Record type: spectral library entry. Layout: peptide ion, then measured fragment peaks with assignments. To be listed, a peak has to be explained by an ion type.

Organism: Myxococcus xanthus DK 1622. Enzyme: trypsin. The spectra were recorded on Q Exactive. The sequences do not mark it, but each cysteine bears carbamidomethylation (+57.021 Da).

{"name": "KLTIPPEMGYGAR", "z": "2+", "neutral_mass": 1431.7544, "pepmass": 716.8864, "peaks": [[977.451, 100, "y9"], [1191.582, 17, "y11"], [136.076, 15, "imm. Y"], [428.323, 14, "a4"], [489.230, 13, "y9 2+"], [456.319, 11, "b4"], [175.119, 10, "y1"], [242.186, 9, "b2"], [880.397, 9, "y8"], [187.144, 9, "internal-LT-CO"], [1090.530, 8, "y10"], [215.140, 7, "internal-LT"], [1304.663, 6, "y12"], [438.309, 5, "b4-H2O"], [343.233, 5, "b3"], [224.176, 5, "b2-H2O"], [225.159, 4, "b2-NH3"], [654.299, 4, "y6"], [960.422, 4, "y9-NH3"], [101.108, 4, "a1"], [214.191, 3, "a2"], [440.702, 3, "y8 2+"], [104.053, 3, "imm. M"], [197.128, 3, "internal-LT-H2O"], [325.223, 3, "b3-H2O"], [158.092, 2, "y1-NH3"], [326.209, 1, "b3-NH3"], [227.103, 1, "internal-PE"], [707.874, 1, "p-H2O 2+"]]}
How sure: 0.99